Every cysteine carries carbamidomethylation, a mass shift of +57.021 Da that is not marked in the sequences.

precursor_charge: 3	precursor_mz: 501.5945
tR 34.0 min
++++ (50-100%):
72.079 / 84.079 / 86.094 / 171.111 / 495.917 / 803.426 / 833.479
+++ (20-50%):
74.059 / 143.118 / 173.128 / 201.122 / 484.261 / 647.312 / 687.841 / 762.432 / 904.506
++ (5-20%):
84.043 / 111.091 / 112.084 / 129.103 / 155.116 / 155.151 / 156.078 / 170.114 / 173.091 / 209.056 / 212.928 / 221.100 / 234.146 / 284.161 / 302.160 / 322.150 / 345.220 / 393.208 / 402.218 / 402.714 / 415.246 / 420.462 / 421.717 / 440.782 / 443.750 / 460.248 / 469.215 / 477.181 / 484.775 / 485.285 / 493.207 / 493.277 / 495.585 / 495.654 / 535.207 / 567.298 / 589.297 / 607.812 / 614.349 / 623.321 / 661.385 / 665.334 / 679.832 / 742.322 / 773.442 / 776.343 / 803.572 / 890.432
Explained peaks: 776.343 = y6; 623.321 = y10(2+); 687.841 = y11(2+) +E; 614.349 = b5; 485.285 = b8(2+) +IEI; 495.917 = parent-NH3(3+); 72.079 = imm(V)
Rank 1: KEEVKIEIEDDR
Match confidence: very high, 98%
Next best: none
Intensity explained: 17%
Cleavages seen: 5 of 11
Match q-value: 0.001
Source protein: SHSP domain-containing protein (L484_000756, W9R7P7)
Location: 71-82
Order taken from the database: E3-K5, E7-I8, E9-R12

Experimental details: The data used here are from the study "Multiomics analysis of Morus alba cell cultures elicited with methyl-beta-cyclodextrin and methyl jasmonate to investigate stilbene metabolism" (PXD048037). Source species: Morus alba. Experimental condition: material: suspension culture cells; extract: total protein, phenol extraction, tryptic digest. Cleavage enzyme: trypsin. Instrument: 6550 iFunnel Q-TOF LC/MS; fragmentation: CID.